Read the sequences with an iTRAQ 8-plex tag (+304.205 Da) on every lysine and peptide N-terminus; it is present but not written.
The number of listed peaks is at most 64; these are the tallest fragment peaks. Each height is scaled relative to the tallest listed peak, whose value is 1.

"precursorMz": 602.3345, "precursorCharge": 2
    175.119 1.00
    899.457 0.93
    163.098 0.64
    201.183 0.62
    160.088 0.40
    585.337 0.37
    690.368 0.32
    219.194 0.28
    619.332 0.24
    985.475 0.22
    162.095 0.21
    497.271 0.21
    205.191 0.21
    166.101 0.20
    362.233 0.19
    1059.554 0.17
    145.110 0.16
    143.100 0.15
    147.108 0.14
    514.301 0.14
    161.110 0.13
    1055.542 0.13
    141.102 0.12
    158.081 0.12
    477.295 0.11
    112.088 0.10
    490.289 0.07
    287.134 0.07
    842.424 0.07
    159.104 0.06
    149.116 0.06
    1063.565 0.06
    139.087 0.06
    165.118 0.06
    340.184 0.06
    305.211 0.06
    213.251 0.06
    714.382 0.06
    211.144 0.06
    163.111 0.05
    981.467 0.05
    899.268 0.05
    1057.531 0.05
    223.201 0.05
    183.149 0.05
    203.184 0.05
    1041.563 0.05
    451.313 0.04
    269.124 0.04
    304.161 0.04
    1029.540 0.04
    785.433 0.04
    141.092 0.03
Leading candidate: GQEAPLER
Posterior probability: 99%
Could also be: none
PTMs: only the fixed ones | Elemental formula: C44[13C]7H86N15[15N]O17 | Calculated monoisotopic mass: 1202.6562 Da | Mass error: -1.5 ppm | Matched intensity: 34% | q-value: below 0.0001 | Species: Acanthochromis polyacanthus | Observed mass: 1202.654 Da | Order not shown by the fragments: P5-L6
Annotated peaks: 112.09 [imm. R-NH3], 175.12 [y1], 287.13 [y2-NH3], 304.16 [y2], 305.21 [cleaved tag], 340.18 [internal-PLE], 362.23 [b1], 490.29 [b2], 497.27 [y4-NH3], 514.30 [y4], 585.34 [y5], 619.33 [b3], 690.37 [b4], 714.38 [y6], 842.42 [y7], 1029.54 [b7]

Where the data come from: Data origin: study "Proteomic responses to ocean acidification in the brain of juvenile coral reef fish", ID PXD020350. The analysed material came from Acanthochromis polyacanthus. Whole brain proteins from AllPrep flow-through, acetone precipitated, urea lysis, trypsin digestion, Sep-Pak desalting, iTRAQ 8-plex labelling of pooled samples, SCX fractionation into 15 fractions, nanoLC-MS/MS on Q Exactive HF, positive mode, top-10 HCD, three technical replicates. Conditions of this sample: material: whole brain; time: juvenile, 5 weeks old; extract: protein, tryptic peptides, SCX fractionated; mixed channels: control and elevated CO2 (short-term, long-term, inter-generational) for sensitive and tolerant parental phenotypes. Proteins were digested with trypsin. The instrument was Q Exactive HF.